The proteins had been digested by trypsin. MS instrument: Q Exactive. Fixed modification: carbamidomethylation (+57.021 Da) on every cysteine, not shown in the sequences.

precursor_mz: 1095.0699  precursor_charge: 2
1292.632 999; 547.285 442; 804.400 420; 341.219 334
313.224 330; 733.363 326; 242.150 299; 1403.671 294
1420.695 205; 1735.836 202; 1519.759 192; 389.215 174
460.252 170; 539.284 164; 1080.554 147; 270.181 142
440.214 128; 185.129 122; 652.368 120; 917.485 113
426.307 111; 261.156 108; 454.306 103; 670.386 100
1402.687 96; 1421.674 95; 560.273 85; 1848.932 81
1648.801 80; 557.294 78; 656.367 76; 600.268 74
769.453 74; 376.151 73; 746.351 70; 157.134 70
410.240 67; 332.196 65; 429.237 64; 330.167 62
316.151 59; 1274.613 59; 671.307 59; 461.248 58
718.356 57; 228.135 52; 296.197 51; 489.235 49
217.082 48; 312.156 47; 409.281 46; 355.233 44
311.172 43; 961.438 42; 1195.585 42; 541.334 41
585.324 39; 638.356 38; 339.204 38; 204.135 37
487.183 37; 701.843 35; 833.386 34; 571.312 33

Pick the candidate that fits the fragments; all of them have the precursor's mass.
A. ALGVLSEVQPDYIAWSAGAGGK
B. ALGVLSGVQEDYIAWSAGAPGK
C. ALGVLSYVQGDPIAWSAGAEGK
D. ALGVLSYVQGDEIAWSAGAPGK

Candidate A: ALGVLSEVQPDYIAWSAGAGGK.

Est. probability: 99%
Ions assigned: {"204.135": "y2 +GK", "261.156": "y3 +G", "332.196": "y4 +A", "389.215": "y5 +G", "460.252": "y6 +A", "547.285": "y7 +S", "733.363": "y8 +W", "804.400": "y9 +A", "917.485": "y10 +I", "1080.554": "y11 +Y", "1195.585": "y12 +D", "1292.632": "y13 +P", "1420.695": "y14 +Q", "1519.759": "y15 +V", "1648.801": "y16 +E", "1735.836": "y17 +S", "1848.932": "y18 +L", "185.129": "b2 +AL", "242.150": "b3 +G", "341.219": "b4 +V", "454.306": "b5 +L", "541.334": "b6 +S", "670.386": "b7 +E", "769.453": "b8 +V", "1274.613": "y13-18", "1402.687": "y14-18", "1403.671": "y14-17", "701.843": "y14-18(2+)", "652.368": "b7-18", "157.134": "a2", "313.224": "a4", "426.307": "a5", "217.082": "SE internal", "228.135": "VQ internal", "270.181": "LGV internal", "312.156": "LSE-18 internal", "316.151": "SEV internal", "330.167": "LSE internal", "376.151": "PDY internal", "429.237": "VLSE internal", "440.214": "VQPD internal", "489.235": "PDYI internal", "560.273": "PDYIA internal", "746.351": "PDYIAW internal"}